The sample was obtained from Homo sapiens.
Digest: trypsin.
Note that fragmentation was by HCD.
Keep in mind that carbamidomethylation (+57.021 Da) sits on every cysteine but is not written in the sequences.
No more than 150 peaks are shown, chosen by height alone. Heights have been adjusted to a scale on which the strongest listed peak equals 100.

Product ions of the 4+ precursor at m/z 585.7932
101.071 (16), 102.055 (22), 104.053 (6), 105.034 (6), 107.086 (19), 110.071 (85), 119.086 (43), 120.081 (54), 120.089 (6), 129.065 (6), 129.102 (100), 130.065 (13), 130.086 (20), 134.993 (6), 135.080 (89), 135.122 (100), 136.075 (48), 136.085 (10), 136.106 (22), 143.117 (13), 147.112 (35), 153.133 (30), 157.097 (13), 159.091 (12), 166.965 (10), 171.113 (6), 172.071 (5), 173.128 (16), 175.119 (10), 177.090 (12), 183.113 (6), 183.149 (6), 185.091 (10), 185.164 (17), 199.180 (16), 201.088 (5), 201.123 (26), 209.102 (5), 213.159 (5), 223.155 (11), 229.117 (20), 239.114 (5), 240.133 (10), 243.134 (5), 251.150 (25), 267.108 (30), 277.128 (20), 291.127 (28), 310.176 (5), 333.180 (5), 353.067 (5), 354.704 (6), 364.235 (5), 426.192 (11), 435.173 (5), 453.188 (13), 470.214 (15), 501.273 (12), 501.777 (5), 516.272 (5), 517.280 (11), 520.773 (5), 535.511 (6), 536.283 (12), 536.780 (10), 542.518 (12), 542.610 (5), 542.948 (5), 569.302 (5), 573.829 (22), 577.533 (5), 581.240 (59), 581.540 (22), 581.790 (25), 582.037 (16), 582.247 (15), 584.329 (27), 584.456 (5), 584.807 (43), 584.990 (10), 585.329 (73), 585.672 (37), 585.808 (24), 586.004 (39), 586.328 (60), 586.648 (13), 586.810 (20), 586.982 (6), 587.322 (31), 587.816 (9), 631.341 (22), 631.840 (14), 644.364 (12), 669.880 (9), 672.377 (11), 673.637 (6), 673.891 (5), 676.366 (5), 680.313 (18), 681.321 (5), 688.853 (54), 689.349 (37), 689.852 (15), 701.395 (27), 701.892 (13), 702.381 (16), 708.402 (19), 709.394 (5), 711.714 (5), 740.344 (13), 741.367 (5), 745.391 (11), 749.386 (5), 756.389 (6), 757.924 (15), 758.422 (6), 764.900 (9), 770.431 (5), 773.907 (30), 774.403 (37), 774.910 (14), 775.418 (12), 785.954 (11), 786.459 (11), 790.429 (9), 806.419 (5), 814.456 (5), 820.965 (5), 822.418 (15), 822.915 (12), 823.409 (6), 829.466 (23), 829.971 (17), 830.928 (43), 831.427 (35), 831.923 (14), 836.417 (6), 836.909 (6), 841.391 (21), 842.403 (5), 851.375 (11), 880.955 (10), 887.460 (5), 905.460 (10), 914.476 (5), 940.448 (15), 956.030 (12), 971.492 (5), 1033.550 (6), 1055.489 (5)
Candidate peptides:
  HEWQVNGLDDIKDRSTLGEK, confident
Mods: none
Elemental formula: C100H158N30O35
Calculated mass: 2339.1506 Da
Precursor error: -2.9 ppm
Explained intensity: 38%
Cleavages seen: 14 of 19
Protein match: Cofilin-2 (CFL2, Q9Y281)
Location: 133-152
Observed mass: 2339.144 Da
Order not fixed by the main ion series: H1-E2, R14-L17, G18-E19
Peak annotations: immonium Q = 101.071, immonium E = 102.055, immonium H = 110.071, y1-H2O = 129.102, y1-NH3 = 130.086, y1 = 147.112, immonium W = 159.091, a2 = 239.114, b2 = 267.108, b4 2+ = 291.127, y3 = 333.180, b7 2+ = 426.192, b3-H2O = 435.173, b3 = 453.188, y14 3+ = 516.272, y9 2+ = 517.280, y10 2+ = 573.829, b4 = 581.240, prec-NH3 4+ = 581.540, prec-NH3 4+ isotope = 581.790, prec-NH3 4+ 2nd isotope = 582.037, y11 2+ = 631.341, y11 2+ isotope = 631.840, b5 = 680.313, b5 isotope = 681.321, y12 2+ = 688.853, y12 2+ isotope = 689.349, y12 2+ 2nd isotope = 689.852, y13 2+ = 745.391, y14-H2O 2+ = 764.900, y14 2+ = 773.907, y14 2+ isotope = 774.403, y14 2+ 2nd isotope = 774.910, y14 2+ 3rd isotope = 775.418, y7 = 790.429, y15-NH3 2+ = 822.418, y15-NH3 2+ isotope = 822.915, y15-NH3 2+ 2nd isotope = 823.409, y15 2+ = 830.928, y15 2+ isotope = 831.427, y15 2+ 2nd isotope = 831.923, b7 = 851.375, y8-H2O = 887.460, y8 = 905.460, y9 = 1033.550